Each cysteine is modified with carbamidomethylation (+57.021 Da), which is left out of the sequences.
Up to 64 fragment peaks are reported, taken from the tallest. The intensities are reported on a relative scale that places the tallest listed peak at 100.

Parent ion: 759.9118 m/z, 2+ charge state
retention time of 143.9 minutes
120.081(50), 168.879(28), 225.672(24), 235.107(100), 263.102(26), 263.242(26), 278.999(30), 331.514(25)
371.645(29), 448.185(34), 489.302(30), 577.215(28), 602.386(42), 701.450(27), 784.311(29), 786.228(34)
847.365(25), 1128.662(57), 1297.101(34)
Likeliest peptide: DFQGELQVLSAAIK 99%
Modified residues: none; Elemental formula: C68H111N17O22; Theoretical neutral mass: 1517.8090 Da; Share of listed intensity explained: 54%; Cleavages seen: 6 of 13; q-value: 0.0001; Protein: Arachidonate 12-lipoxygenase, 12R-type-like (LOC115592157, A0A671WZH0); Protein positions: 633-646; Protein's organism: Sparus aurata
Marked peaks: a(2) = 235.107 | y(11) = 1128.662 | imm. F = 120.081 | y(6) = 602.386 | b(4) = 448.185 | y(5) = 489.302 | y(7) = 701.450 | b(2) = 263.102

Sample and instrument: This one is from Sparus aurata. Sample conditions: material: liver; trial: net handling; time: 45 days. Proteins were proteolysed with trypsin. The instrument used was Q Exactive.